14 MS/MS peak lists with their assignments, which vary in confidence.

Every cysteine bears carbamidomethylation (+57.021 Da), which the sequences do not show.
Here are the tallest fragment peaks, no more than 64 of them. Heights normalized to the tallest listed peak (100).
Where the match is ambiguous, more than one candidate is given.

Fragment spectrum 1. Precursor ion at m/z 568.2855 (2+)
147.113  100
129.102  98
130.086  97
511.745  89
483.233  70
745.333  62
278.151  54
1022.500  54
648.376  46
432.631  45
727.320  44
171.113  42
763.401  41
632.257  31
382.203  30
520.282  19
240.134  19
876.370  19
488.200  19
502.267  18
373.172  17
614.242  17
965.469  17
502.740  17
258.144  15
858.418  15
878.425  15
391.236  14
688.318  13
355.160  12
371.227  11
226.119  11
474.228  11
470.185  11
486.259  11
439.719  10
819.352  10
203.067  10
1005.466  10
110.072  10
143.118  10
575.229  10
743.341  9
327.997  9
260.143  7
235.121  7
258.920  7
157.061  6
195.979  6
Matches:
* LGSN[Deamidated]DKEIMK	high
Assigned peaks: y1 +K at 147.113, y2 +M at 278.151, y3 +I at 391.236, y4 +E at 520.282, y5 +K at 648.376, y6 +D at 763.401, y6 2+ at 382.203, y7 +N[Deamidated] at 878.425, y7 2+ at 439.719, y8 +S at 965.469, y8 2+ at 483.233, y9 2+ +G at 511.745, b2 +LG at 171.113, b3 +S at 258.144, b4 +N[Deamidated] at 373.172, b5 +D at 488.200, b7 +KE at 745.333, b8 +I at 858.418, y1-H2O at 129.102, y1-NH3 at 130.086, y2-H2O at 260.143, y4-H2O at 502.267, y8-H2O 2+ at 474.228, y9-NH3 at 1005.466, y9-H2O 2+ at 502.740, b3-H2O at 240.134, b4-H2O at 355.160, b5-H2O at 470.185, b7-H2O at 727.320, a2 at 143.118, int SN[Deamidated] at 203.067, int KEI at 371.227, int DKEI at 486.259

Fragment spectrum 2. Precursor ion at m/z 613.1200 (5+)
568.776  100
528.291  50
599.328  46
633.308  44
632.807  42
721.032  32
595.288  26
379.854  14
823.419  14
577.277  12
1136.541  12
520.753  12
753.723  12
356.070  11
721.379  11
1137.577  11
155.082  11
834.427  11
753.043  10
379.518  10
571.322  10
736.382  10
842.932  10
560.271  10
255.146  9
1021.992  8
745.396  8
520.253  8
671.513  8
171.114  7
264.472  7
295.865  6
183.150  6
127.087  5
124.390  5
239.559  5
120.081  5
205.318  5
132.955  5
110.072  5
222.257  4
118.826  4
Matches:
* GPPGTQGPLPPAREESLLGAPSESHAGAQPR	fairly high
Assigned peaks: y5 at 528.291, y6 +A at 599.328, y7 +H at 736.382, y8 +S at 823.419, y10 2+ +SE at 520.253, y11 +P at 1136.541, y11 2+ at 568.776, y11 3+ at 379.518, y13 2+ +GA at 632.807, y22 3+ at 753.043, b2 +GP at 155.082, b7 at 595.288, b17 2+ at 842.932, y2-NH3 at 255.146, y11-NH3 2+ at 560.271, b7-H2O at 577.277, b17-NH3 2+ at 834.427, a2 at 127.087, int LG at 171.114, immonium H at 110.072, y11 3+ isotope at 379.854, y13 2+ isotope at 633.308

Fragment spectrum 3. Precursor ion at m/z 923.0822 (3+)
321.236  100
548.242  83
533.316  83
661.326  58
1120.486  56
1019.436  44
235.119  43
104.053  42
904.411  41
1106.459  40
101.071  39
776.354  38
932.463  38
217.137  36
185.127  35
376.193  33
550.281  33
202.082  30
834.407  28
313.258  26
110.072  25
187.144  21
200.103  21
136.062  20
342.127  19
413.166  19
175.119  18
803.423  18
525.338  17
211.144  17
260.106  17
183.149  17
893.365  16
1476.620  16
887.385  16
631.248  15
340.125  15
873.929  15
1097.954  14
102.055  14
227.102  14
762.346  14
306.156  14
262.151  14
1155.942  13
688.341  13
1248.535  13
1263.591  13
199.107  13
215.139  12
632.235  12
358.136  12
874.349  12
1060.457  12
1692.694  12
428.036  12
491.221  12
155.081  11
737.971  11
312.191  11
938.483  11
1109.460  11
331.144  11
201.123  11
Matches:
* SNSSMAALIAQSENNQTDQDLGDNSR selected as M+1	fairly high
Assigned peaks: y1 +R at 175.119, y2 +S at 262.151, y3 +N at 376.193, y4 +D at 491.221, y5 +G at 548.242, y6 +L at 661.326, y7 +D at 776.354, y8 +Q at 904.411, y9 +D at 1019.436, y10 +T at 1120.486, y11 +Q at 1248.535, y13 +NN at 1476.620, y15 +SE at 1692.694, b2 +SN at 202.082, b8 at 762.346, y8-NH3 at 887.385, b4-H2O at 358.136, b7-H2O at 631.248, b7-NH3 at 632.235, immonium Q at 101.071, immonium E at 102.055, immonium M at 104.053

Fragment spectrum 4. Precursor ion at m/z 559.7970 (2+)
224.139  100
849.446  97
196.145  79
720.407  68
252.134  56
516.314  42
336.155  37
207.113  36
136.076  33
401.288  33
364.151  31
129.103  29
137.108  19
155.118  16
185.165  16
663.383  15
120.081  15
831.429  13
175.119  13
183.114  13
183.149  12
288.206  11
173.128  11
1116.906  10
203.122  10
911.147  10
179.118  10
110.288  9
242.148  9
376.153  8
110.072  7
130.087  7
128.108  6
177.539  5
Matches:
* [Acetyl]-INEGFDLLR	high
Assigned peaks: y1 +R at 175.119, y2 +L at 288.206, y3 +L at 401.288, y4 +D at 516.314, y5 +F at 663.383, y6 +G at 720.407, y7 +E at 849.446, y7-H2O at 831.429, b2-H2O at 252.134, a1 at 128.108, a2 at 242.148, immonium F at 120.081

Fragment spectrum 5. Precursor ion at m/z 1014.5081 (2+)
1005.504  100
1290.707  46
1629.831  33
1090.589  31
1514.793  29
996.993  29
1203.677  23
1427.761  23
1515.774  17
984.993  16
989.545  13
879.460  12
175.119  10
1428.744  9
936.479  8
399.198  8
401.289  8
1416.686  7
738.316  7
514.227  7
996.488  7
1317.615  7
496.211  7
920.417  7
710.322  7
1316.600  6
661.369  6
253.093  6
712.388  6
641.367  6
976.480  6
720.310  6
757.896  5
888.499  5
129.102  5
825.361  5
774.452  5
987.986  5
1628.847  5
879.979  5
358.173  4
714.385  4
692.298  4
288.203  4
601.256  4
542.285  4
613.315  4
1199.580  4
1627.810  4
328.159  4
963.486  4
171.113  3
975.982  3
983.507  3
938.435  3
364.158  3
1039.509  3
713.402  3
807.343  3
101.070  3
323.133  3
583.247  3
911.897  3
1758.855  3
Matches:
* [Acetyl]-NNKDSHSLTTNIMEILR	high
Assigned peaks: y1 +R at 175.119, y2 +L at 288.203, y3 +I at 401.289, y5 +ME at 661.369, y6 +I at 774.452, y7 +N at 888.499, y8 +T at 989.545, y9 +T at 1090.589, y10 +L at 1203.677, y11 +S at 1290.707, y12 +H at 1427.761, y12 2+ at 714.385, y13 +S at 1514.793, y13 2+ at 757.896, y14 +D at 1629.831, y15 2+ +K at 879.460, y16 2+ +N at 936.479, b3 +[Acetyl]-NNK at 399.198, b4 +D at 514.227, b5 +S at 601.256, b6 +H at 738.316, b8 +SL at 938.435, b2-H2O at 253.093, b4-H2O at 496.211, b5-H2O at 583.247, b6-H2O at 720.310, b7-H2O at 807.343, b8-H2O at 920.417, a6 at 710.322, precursor-H2O 2+ at 1005.504, int NKD at 358.173

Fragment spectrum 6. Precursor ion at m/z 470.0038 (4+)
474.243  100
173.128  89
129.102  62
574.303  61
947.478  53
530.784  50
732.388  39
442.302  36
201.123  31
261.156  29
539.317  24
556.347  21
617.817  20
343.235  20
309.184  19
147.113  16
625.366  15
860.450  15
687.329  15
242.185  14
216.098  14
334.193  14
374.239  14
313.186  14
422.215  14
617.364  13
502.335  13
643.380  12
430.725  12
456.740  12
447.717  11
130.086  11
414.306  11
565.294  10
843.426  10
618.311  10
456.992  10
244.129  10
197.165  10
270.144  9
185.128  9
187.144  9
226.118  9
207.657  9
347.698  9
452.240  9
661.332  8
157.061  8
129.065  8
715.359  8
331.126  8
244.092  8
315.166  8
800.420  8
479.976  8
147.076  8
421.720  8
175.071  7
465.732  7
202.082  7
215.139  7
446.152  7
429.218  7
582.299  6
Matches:
* KITVNSSSLSQDDKINK	high
Assigned peaks: y1 +K at 147.113, y2 +N at 261.156, y3 +I at 374.239, y4 +K at 502.335, y5 +D at 617.364, y5 2+ at 309.184, y6 +D at 732.388, y7 +Q at 860.450, y7 2+ at 430.725, y8 +S at 947.478, y8 2+ at 474.243, y9 2+ +L at 530.784, y10 2+ +S at 574.303, y11 2+ +S at 617.817, y12 2+ +S at 661.332, b2 +KI at 242.185, b3 +T at 343.235, b4 +V at 442.302, b5 +N at 556.347, b6 +S at 643.380, y1-H2O at 129.102, y1-NH3 at 130.086, y2-NH3 at 244.129, y6-NH3 at 715.359, y7-NH3 at 843.426, y7-H2O 2+ at 421.720, y7-NH3 2+ at 422.215, y8-NH3 2+ at 465.732, y10-H2O 2+ at 565.294, b5-NH3 at 539.317, b6-H2O at 625.366, b6-H2O 2+ at 313.186, b8-NH3 at 800.420, a4 at 414.306, int SS-CO at 147.076, int SS-H2O at 157.061, int TV-CO at 173.128, int SS at 175.071, int IT-CO at 187.144, int TV at 201.123, int NS at 202.082, int IT at 215.139, int SQ at 216.098, int QD at 244.092, int TVN at 315.166, int SQD at 331.126, int SQDD at 446.152

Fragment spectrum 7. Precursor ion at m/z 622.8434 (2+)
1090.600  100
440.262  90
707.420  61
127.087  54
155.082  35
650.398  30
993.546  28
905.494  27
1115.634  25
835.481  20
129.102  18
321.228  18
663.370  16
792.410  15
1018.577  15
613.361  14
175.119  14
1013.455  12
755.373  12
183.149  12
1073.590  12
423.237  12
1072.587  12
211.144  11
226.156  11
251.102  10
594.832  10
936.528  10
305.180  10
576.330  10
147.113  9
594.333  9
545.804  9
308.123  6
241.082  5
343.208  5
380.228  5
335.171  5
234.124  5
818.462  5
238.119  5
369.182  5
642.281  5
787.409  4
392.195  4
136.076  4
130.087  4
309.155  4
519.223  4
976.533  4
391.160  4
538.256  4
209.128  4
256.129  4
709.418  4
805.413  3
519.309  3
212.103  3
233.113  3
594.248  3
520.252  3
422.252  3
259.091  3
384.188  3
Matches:
* GPPGTQGPLPPAR	high
Assigned peaks: y1 +R at 175.119, y3 +PA at 343.208, y4 +P at 440.262, y6 +PL at 650.398, y7 +G at 707.420, y8 +Q at 835.481, y9 +T at 936.528, y10 +G at 993.546, y11 +P at 1090.600, y11 2+ at 545.804, y12 2+ +P at 594.333, b2 +GP at 155.082, b4 +PG at 309.155, b6 +TQ at 538.256, b9 +GPL at 805.413, y4-H2O at 422.252, y4-NH3 at 423.237, y11-H2O at 1072.587, b3-H2O at 234.124, b5-H2O at 392.195, b6-H2O at 520.252, b9-H2O at 787.409, a2 at 127.087, int PL-CO at 183.149, int PL at 211.144, int PGT-H2O at 238.119, int PGT at 256.129, int PGTQ at 384.188, y12 2+ isotope at 594.832, y11-H2O isotope at 1073.590

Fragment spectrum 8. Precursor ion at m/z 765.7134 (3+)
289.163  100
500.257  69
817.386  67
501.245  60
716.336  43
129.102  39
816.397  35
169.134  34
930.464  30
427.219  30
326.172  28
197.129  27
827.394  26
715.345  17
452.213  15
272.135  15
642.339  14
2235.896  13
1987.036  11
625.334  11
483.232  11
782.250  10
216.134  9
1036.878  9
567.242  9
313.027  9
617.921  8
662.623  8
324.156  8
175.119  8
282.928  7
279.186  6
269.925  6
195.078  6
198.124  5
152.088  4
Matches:
* SKPVETPPEQNGTLTSQPN[Deamidated]NR	medium
* SKPVETPPEQNGTLTSQ[Deamidated]PNNR	very low
The doubt is over which residue is modified.
Assigned peaks for the first candidate: y1 +R at 175.119, y2 +N at 289.163, y4 +PN[Deamidated] at 501.245, y6 +SQ at 716.336, y7 +T at 817.386, y8 +L at 930.464, y15 2+ at 827.394, b2 +SK at 216.134, b6 at 642.339, y2-NH3 at 272.135, y4-H2O at 483.232, b2-H2O at 198.124, int PV-CO at 169.134, int PV at 197.129, int PPE at 324.156, int PVE at 326.172, int PVET at 427.219, int PPEQ at 452.213

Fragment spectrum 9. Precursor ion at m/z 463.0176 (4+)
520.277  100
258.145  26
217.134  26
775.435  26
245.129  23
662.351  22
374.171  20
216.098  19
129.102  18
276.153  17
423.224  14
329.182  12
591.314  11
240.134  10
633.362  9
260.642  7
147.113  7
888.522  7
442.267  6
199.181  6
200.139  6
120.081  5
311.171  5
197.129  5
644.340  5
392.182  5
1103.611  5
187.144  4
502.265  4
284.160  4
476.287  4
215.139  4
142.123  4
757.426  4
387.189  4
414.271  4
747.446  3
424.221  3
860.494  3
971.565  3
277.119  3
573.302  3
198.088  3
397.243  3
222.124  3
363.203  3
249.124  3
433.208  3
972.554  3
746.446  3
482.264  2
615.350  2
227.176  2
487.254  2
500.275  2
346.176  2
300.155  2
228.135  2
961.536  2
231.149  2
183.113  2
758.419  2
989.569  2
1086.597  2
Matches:
* KFSLDALITNILPFEK	high
Assigned peaks: y1 +K at 147.113, y2 +E at 276.153, y3 +F at 423.224, y4 +P at 520.277, y4 2+ at 260.642, y5 +L at 633.362, y6 +I at 746.446, y7 +N at 860.494, y8 +T at 961.536, b3 +KFS at 363.203, b4 +L at 476.287, b5 +D at 591.314, b6 +A at 662.351, b7 +L at 775.435, b8 +I at 888.522, b9 +T at 989.569, b10 +N at 1103.611, y1-H2O at 129.102, y2-H2O at 258.145, y4-H2O at 502.265, y5-H2O at 615.350, b3-NH3 at 346.176, b5-H2O at 573.302, b6-H2O at 644.340, b7-H2O at 757.426, b9-H2O at 971.565, int IT-CO at 187.144, int IT-H2O at 197.129, int TN-H2O at 198.088, int LI-CO at 199.181, int NI-CO at 200.139, int IT at 215.139, int TN at 216.098, int PF-CO at 217.134, int LI at 227.176, int NI at 228.135, int PF at 245.129, int FE-CO at 249.124, int FE at 277.119, int LDA at 300.155, int ITN-H2O at 311.171, int ITN at 329.182, int PFE at 374.171, int SLDA at 387.189, int LITN at 442.267, int LPFE at 487.254, immonium F at 120.081

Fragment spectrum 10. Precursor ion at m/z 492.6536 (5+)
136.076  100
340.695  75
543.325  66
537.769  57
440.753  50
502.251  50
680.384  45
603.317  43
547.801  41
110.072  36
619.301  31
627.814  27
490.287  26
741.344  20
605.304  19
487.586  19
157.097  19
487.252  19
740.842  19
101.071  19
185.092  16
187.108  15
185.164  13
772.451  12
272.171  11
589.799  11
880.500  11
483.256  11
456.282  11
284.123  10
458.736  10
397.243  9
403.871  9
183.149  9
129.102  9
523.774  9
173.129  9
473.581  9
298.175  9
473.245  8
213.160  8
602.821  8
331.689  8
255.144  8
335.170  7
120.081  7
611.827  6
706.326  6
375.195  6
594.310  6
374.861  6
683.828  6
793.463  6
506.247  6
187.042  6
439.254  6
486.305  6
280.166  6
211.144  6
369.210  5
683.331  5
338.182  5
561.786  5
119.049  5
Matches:
* SPLAEHRPDAYQDVSIHGTLPR	high
Assigned peaks: y2 +PR at 272.171, y4 +TL at 486.305, y5 +G at 543.325, y6 +H at 680.384, y6 2+ at 340.695, y7 +I at 793.463, y8 +S at 880.500, y8 2+ at 440.753, y9 2+ +V at 490.287, y10 2+ +D at 547.801, y11 2+ +Q at 611.827, b2 +SP at 185.092, b3 +L at 298.175, b4 +A at 369.210, b9 2+ at 502.251, b9 3+ at 335.170, b10 2+ +A at 537.769, b11 2+ +Y at 619.301, b12 2+ +Q at 683.331, b13 2+ +D at 740.842, y2-NH3 at 255.144, y6-H2O 2+ at 331.689, y11-H2O 2+ at 602.821, y11-NH3 2+ at 603.317, b3-H2O at 280.166, a2 at 157.097, int PL-CO at 183.149, int VS at 187.108, int PL at 211.144, int PDA at 284.123, int SIH at 338.182, int HRPD at 506.247, immonium Q at 101.071, immonium H at 110.072, immonium Y at 136.076, b12 2+ isotope at 683.828, b13 2+ isotope at 741.344

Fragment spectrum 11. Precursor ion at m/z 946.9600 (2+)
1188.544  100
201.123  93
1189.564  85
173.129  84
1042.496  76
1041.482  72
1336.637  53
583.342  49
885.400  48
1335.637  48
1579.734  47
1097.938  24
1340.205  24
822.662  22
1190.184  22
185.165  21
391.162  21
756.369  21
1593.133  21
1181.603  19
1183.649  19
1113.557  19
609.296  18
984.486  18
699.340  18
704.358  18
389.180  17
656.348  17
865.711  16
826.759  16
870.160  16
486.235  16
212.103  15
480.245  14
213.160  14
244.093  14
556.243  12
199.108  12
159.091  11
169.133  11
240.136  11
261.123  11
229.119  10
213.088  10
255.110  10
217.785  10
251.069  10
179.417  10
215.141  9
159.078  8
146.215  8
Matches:
* SLIDQFFGVEFETTMK selected as M+1	fairly high
Assigned peaks: y4 at 480.245, y5 +E at 609.296, y6 +F at 756.369, y7 +E at 885.400, y8 +V at 984.486, y9 +G at 1041.482, y10 +F at 1188.544, y11 +F at 1335.637, b2 +SL at 201.123, b6 at 704.358, y2-NH3 at 261.123, a2 at 173.129, int DQF at 391.162, y11 isotope at 1336.637

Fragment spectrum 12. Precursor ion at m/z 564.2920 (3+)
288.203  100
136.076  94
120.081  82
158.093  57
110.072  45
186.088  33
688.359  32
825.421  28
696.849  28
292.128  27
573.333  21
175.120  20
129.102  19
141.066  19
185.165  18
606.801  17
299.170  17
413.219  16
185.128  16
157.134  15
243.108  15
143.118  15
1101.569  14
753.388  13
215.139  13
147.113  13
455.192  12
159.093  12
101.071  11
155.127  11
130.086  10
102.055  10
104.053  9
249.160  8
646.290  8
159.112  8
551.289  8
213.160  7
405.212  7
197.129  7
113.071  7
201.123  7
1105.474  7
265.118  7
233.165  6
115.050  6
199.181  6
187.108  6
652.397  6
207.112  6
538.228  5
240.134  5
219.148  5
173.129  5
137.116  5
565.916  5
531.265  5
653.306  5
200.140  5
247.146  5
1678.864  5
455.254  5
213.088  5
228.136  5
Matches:
* NALYQYLHN[Deamidated]GLDLR	high
Assigned peaks: y1 +R at 175.120, y2 +L at 288.203, y5 +GLD at 573.333, y6 +N[Deamidated] at 688.359, y7 +H at 825.421, y7 2+ at 413.219, y9 +YL at 1101.569, y9 2+ at 551.289, y11 2+ +YQ at 696.849, y12 2+ +L at 753.388, b2 +NA at 186.088, b3 +L at 299.170, y10-NH3 2+ at 606.801, a2 at 158.093, int AL-CO at 157.134, int AL at 185.128, int YQ at 292.128, int LYQ at 405.212, int YQY at 455.192, immonium Q at 101.071, immonium H at 110.072, immonium Y at 136.076

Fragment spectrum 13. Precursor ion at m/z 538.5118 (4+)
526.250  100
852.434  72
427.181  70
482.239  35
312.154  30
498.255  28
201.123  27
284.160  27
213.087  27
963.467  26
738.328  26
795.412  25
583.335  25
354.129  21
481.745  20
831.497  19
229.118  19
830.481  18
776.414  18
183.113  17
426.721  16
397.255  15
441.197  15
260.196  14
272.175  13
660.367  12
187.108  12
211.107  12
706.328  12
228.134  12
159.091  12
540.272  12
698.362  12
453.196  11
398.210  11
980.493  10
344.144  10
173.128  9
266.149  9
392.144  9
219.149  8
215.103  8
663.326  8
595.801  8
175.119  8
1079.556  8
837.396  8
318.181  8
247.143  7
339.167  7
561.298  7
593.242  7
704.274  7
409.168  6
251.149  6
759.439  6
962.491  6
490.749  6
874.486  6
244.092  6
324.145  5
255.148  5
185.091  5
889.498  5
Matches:
* [Acetyl]-M[Oxidation]DIDVPDVEVQGPDWHLK	fairly high
Assigned peaks: y2 +LK at 260.196, y3 +H at 397.255, y4 +W at 583.335, y5 +D at 698.362, y6 +P at 795.412, y6 2+ at 398.210, y7 +G at 852.434, y7 2+ at 426.721, y8 +Q at 980.493, y8 2+ at 490.749, y9 +V at 1079.556, y14 3+ at 540.272, y8-H2O at 962.491, y8-NH3 at 963.467, y8-H2O 2+ at 481.745, y8-NH3 2+ at 482.239, y10-H2O 2+ at 595.801, int DVP at 312.154, int DID at 344.144, int DVPD at 427.181, int PDVE at 441.197, immonium W at 159.091

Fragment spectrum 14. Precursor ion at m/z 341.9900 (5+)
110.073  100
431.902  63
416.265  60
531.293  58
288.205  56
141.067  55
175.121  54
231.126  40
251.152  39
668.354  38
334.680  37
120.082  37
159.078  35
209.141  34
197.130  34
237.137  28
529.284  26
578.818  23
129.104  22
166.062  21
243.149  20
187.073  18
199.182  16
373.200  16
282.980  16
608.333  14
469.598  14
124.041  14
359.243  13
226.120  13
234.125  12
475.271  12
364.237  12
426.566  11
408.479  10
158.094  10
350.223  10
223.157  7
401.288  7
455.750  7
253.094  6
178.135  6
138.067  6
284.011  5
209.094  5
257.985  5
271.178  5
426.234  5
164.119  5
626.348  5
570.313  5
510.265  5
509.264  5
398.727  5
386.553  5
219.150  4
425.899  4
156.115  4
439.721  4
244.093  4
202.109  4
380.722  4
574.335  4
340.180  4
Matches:
* GELIHVFNKHDGALR	high
Assigned peaks: y1 +R at 175.121, y2 +L at 288.205, y3 +A at 359.243, y4 +G at 416.265, y5 +D at 531.293, y6 +H at 668.354, y6 2+ at 334.680, y9 2+ +FNK at 529.284, y10 2+ +V at 578.818, y11 3+ +H at 431.902, y12 3+ +I at 469.598, b2 +GE at 187.073, b7 2+ at 398.727, b8 2+ +N at 455.750, y1-NH3 at 158.094, y2-NH3 at 271.178, a2 at 159.078, int HV-CO at 209.141, int IH-CO at 223.157, int HV at 237.137, int NK at 243.149, int DGA at 244.093, int IH at 251.152, int HD at 253.094, int IHV at 350.223, int LIH at 364.237, immonium H at 110.073, immonium F at 120.082

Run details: Organism(s): Homo sapiens. Proteolytic enzyme: trypsin. Peptide fragmentation: HCD.